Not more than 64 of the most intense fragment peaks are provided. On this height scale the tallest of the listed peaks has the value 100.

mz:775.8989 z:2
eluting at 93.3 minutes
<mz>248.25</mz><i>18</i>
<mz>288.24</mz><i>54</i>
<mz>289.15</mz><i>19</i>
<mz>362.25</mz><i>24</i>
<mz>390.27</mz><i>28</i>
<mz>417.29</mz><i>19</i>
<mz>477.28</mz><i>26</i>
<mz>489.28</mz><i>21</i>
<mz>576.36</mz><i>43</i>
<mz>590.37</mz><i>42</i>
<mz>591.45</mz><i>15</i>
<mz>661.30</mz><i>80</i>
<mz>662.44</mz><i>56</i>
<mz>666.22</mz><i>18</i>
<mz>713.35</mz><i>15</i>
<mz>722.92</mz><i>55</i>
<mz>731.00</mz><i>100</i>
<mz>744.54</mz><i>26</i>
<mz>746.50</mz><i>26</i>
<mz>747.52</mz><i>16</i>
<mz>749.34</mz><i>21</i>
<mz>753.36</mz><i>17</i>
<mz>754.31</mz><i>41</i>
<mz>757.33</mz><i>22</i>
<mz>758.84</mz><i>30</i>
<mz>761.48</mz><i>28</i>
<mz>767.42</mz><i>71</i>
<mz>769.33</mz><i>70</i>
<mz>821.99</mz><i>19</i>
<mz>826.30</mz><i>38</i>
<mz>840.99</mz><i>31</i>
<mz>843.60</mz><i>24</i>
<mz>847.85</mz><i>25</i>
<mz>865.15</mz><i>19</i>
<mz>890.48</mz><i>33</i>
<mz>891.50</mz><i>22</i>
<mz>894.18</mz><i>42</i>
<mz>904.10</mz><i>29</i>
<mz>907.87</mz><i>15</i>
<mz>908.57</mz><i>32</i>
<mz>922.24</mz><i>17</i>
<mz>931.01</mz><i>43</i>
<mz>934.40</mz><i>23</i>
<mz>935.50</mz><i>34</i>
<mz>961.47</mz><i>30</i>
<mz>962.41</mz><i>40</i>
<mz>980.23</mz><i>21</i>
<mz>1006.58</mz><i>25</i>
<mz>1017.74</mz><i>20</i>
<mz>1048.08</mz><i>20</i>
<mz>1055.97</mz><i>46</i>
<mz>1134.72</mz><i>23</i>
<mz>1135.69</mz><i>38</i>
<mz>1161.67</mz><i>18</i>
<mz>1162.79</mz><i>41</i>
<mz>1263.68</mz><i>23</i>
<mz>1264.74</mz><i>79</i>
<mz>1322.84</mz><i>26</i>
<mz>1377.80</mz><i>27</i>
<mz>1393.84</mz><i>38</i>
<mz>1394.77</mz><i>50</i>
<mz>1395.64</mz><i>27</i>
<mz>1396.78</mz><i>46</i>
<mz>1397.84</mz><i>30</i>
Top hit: [+229.1629]-C[+57.0215]SLAIC[+57.0215]AEELR
Certainty: very high
Chemical formula: C61[13C]4H112N17[15N]O21S2; Monoisotopic mass: 1549.7795 Da; Explained intensity: 23%; Bonds covered: 7 of 10; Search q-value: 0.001; Organism: Paratrimastix pyriformis; Precursor neutral mass: 1549.783 Da; Termini: one end was not made by the enzyme; Order not fixed by the main ion series: I5-C6, A7-E8, L10-R11
Annotation:
<mz>248.25</mz><i>18</i> ?
<mz>288.24</mz><i>54</i> y2
<mz>289.15</mz><i>19</i> ?
<mz>362.25</mz><i>24</i> a1
<mz>390.27</mz><i>28</i> b1
<mz>417.29</mz><i>19</i> y3
<mz>477.28</mz><i>26</i> b2
<mz>489.28</mz><i>21</i> ?
<mz>576.36</mz><i>43</i> ?
<mz>590.37</mz><i>42</i> b3
<mz>591.45</mz><i>15</i> b3 isotope
<mz>661.30</mz><i>80</i> b4
<mz>662.44</mz><i>56</i> ?
<mz>666.22</mz><i>18</i> ?
<mz>713.35</mz><i>15</i> ?
<mz>722.92</mz><i>55</i> ?
<mz>731.00</mz><i>100</i> ?
<mz>744.54</mz><i>26</i> ?
<mz>746.50</mz><i>26</i> a5
<mz>747.52</mz><i>16</i> ?
<mz>749.34</mz><i>21</i> ?
<mz>753.36</mz><i>17</i> ?
<mz>754.31</mz><i>41</i> ?
<mz>757.33</mz><i>22</i> ?
<mz>758.84</mz><i>30</i> ?
<mz>761.48</mz><i>28</i> ?
<mz>767.42</mz><i>71</i> ?
<mz>769.33</mz><i>70</i> ?
<mz>821.99</mz><i>19</i> ?
<mz>826.30</mz><i>38</i> ?
<mz>840.99</mz><i>31</i> ?
<mz>843.60</mz><i>24</i> ?
<mz>847.85</mz><i>25</i> ?
<mz>865.15</mz><i>19</i> ?
<mz>890.48</mz><i>33</i> y7
<mz>891.50</mz><i>22</i> y7 isotope
<mz>894.18</mz><i>42</i> ?
<mz>904.10</mz><i>29</i> ?
<mz>907.87</mz><i>15</i> ?
<mz>908.57</mz><i>32</i> ?
<mz>922.24</mz><i>17</i> ?
<mz>931.01</mz><i>43</i> ?
<mz>934.40</mz><i>23</i> b6
<mz>935.50</mz><i>34</i> ?
<mz>961.47</mz><i>30</i> y8
<mz>962.41</mz><i>40</i> ?
<mz>980.23</mz><i>21</i> ?
<mz>1006.58</mz><i>25</i> ?
<mz>1017.74</mz><i>20</i> ?
<mz>1048.08</mz><i>20</i> ?
<mz>1055.97</mz><i>46</i> ?
<mz>1134.72</mz><i>23</i> b8
<mz>1135.69</mz><i>38</i> ?
<mz>1161.67</mz><i>18</i> y10
<mz>1162.79</mz><i>41</i> ?
<mz>1263.68</mz><i>23</i> b9
<mz>1264.74</mz><i>79</i> ?
<mz>1322.84</mz><i>26</i> ?
<mz>1377.80</mz><i>27</i> ?
<mz>1393.84</mz><i>38</i> ?
<mz>1394.77</mz><i>50</i> ?
<mz>1395.64</mz><i>27</i> ?
<mz>1396.78</mz><i>46</i> ?
<mz>1397.84</mz><i>30</i> ?

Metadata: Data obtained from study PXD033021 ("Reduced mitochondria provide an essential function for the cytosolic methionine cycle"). The origin of the sample is Paratrimastix pyriformis. Sample conditions: material: cells; tmt channels: differential centrifugation subcellular fractions (LOPIT). Digestion: trypsin. Instrument = Orbitrap Fusion; fragmentation = CID. Fragment m/z values are accurate only to about 0.5.